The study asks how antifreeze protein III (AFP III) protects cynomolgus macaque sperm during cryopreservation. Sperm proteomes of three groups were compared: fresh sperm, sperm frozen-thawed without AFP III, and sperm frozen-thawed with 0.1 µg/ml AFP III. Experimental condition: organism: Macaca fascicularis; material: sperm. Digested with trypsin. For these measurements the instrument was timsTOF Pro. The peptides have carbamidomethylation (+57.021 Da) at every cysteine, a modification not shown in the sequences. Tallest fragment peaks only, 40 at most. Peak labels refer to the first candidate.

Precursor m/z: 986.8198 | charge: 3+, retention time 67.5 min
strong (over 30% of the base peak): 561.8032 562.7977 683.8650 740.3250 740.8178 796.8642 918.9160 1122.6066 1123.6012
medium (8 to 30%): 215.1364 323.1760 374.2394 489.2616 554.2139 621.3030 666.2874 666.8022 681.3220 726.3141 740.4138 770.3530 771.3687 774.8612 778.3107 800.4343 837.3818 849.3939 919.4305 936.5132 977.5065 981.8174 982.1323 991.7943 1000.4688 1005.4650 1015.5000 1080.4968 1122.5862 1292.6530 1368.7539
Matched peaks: int TL at 215.14; y3 at 374.24; y4 at 489.26; y11²⁺ at 561.80; b13-H2O²⁺ at 666.80; y13²⁺ at 683.87; b14²⁺ at 740.33; y14²⁺ at 740.41; b7 at 778.31; b15²⁺ at 796.86; y7 at 800.43; b17²⁺ at 918.92; y11 at 1122.61
Sequence: ACPSHQPDISSGLELPFPPGAPTLDNIK
Conf.: 0.60
Precursor neutral mass: 2957.438 Da